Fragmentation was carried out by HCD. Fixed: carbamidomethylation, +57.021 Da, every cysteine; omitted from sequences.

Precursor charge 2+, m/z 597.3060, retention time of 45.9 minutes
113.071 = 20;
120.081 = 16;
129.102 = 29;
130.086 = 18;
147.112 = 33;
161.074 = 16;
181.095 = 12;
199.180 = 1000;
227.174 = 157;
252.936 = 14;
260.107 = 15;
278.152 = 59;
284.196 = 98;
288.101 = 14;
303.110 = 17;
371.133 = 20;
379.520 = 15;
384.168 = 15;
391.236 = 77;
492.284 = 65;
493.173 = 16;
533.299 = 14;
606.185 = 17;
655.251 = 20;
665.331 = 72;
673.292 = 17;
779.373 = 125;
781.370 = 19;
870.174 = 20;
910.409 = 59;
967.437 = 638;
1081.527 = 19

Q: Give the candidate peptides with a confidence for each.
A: LIGMN[Deamidated]CILMK - 0.99

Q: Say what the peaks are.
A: a2 199.180, y8 967.437, b2 227.174, y6 779.373, b3 284.196, y3 391.236, y2 278.152, y7 910.409, y1 147.112, y1-18 129.102, y1-17 130.086

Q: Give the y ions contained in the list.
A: y1, y2, y3, y6, y7 and y8.

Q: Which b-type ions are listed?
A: b2 and b3.